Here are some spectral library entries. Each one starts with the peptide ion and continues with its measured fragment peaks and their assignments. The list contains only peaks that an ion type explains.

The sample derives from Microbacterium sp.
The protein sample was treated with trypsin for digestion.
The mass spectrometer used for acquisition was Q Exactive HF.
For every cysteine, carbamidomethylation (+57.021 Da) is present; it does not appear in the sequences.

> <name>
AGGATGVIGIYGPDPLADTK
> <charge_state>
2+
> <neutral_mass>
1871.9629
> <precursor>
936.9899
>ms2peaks
	129.102 0.071 [y1-H2O]
	186.087 0.178 [b3]
	248.160 0.203 [y2]
	257.125 0.157 [b4]
	340.160 0.151 [b5-H2O]
	358.172 0.068 [b5]
	363.194 0.108 [y3]
	397.181 0.069 [b6-H2O]
	415.192 0.089 [b6]
	486.266 0.256 [a7]
	496.252 0.373 [b7-H2O]
	514.260 0.331 [b7]
	627.352 0.134 [b8]
	644.364 1.000 [y6]
	856.446 0.159 [y8]
	913.467 0.379 [y9]
	914.471 0.399 [y9 iso1]
	1076.528 0.437 [y10]
	1077.531 0.524 [y10 iso1]
	1246.647 0.405 [y12]
	1359.718 0.211 [y13]
ID confidence: 99%

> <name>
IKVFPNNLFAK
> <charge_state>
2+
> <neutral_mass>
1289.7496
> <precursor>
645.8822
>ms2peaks
	120.081 0.079 [immonium F]
	129.102 1.000 [y1-H2O]
	130.087 0.036 [y1-NH3]
	147.113 0.056 [y1]
	201.123 0.014 [y2-NH3]
	212.103 0.011 [int PN]
	218.149 0.019 [y2]
	228.171 0.015 [int KV]
	242.186 0.141 [b2]
	323.244 0.018 [b3-H2O]
	326.146 0.021 [int PNN]
	341.253 0.090 [b3]
	365.220 0.017 [y3]
	375.241 0.042 [int KVF]
	439.232 0.047 [int PNNL]
	586.298 0.051 [int PNNLF]
	592.348 0.013 [y5]
	706.395 0.013 [y6]
	803.442 0.243 [y7]
	950.511 0.196 [y8]
	1049.579 0.201 [y9]
ID confidence: 99%

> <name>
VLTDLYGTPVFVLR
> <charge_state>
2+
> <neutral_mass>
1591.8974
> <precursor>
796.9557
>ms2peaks
	120.081 0.490 [immonium F]
	136.076 0.742 [immonium Y]
	158.092 0.491 [y1-NH3]
	175.119 0.383 [y1]
	185.164 1.000 [a2]
	213.160 0.898 [b2]
	288.203 0.076 [y2]
	312.157 0.092 [int LTD-H2O]
	314.208 0.073 [b3]
	330.166 0.537 [int LTD]
	429.233 0.192 [b4]
	534.340 0.075 [y4]
	542.318 0.076 [b5]
	730.466 0.362 [y6]
	888.531 0.703 [y8]
	1051.597 0.477 [y9]
ID confidence: 99%

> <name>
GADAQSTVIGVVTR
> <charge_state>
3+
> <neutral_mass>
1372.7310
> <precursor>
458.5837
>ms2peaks
	101.071 0.482 [a2]
	129.066 0.253 [b2]
	129.102 0.267 [int GV-CO]
	157.096 0.063 [int GV]
	158.092 0.112 [y1-NH3]
	159.076 0.060 [int AD-CO]
	171.112 0.081 [int IG]
	173.128 0.195 [int TV-CO]
	175.119 0.791 [y1]
	187.071 0.088 [int AD]
	201.124 0.059 [int TV]
	244.091 0.065 [b3]
	259.140 0.089 [y2-NH3]
	276.166 0.104 [y2]
	315.127 0.151 [b4]
	375.234 0.366 [y3]
	474.302 0.067 [y4]
	531.325 1.000 [y5]
	644.412 0.484 [y6]
	743.471 0.060 [y7]
ID confidence: 99%

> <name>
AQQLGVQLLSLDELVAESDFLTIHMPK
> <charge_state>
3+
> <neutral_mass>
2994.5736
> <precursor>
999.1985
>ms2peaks
	214.155 0.356 [int QL-CO]
	226.155 0.112 [y2-H2O]
	242.150 0.423 [int QL]
	244.165 0.621 [y2]
	245.076 0.194 [int DE]
	285.156 0.198 [int GVQ]
	328.162 1.000 [b3]
	375.202 0.172 [y3]
	398.241 0.395 [int QLGV]
	441.244 0.131 [b4]
	512.266 0.401 [y4]
	597.339 0.126 [b6]
	726.396 0.132 [y6]
	986.553 0.190 [y8]
	1188.612 0.333 [y10]
	1317.635 0.297 [y11]
	1388.688 0.663 [y12]
	1487.736 0.385 [y13]
	1844.890 0.132 [y16]
	2045.047 0.169 [y18]
ID confidence: 99%